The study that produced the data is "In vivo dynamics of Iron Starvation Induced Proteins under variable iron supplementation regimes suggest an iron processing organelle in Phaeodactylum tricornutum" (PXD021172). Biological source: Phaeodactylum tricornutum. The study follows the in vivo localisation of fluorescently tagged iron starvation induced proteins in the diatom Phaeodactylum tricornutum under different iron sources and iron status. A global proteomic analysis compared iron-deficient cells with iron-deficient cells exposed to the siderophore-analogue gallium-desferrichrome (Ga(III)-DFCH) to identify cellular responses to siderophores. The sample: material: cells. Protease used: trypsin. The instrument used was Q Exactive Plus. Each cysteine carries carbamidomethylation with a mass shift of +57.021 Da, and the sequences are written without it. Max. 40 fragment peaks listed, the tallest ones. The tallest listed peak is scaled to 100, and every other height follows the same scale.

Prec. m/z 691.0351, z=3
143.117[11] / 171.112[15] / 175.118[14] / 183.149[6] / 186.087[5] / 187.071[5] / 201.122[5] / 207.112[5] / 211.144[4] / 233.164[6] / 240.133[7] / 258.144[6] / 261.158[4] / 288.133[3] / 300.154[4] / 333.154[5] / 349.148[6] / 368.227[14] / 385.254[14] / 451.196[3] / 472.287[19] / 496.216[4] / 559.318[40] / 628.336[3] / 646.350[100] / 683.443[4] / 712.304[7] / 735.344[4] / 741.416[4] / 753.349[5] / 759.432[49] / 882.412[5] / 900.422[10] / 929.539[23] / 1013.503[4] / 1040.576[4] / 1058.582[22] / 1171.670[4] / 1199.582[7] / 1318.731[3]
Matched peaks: 175.118: y_1+ +R, 385.254: y_3+ +PI, 472.287: y_4+ +S, 559.318: y_5+ +S, 646.350: y_6+ +S, 759.432: y_7+ +L, 929.539: y_9+ +GL, 1058.582: y_10+ +E, 1171.670: y_11+ +I, 1318.731: y_12+ +F, 171.112: b_2+ +VA, 258.144: b_3+ +S, 753.349: b_7+, 900.422: b_8+ +F, 1013.503: b_9+ +I, 368.227: y_3-NH3+, 628.336: y_6-H2O+, 741.416: y_7-H2O+, 1040.576: y_10-H2O+, 240.133: b_3-H2O+, 735.344: b_7-H2O+, 882.412: b_8-H2O+, 143.117: a_2+, 183.149: internal PI-CO, 186.087: internal GQ, 187.071: internal EG, 201.122: internal LS, 211.144: internal PI, 233.164: internal FI-CO, 261.158: internal FI, 300.154: internal IEG, 333.154: internal GQF, 349.148: internal YGQ, 496.216: internal FYGQ
Top hit: VASFYGQFIEGLLSSSPIR (confident, 99%)
Modified residues: none; Formula: C96H147N23O28; Mass error: +2.4 ppm; Intensity explained: 94%; Bond coverage: 12 of 18; Stretches of unproven order: V1-A2, F4-Q7, G11-L12, P17-I18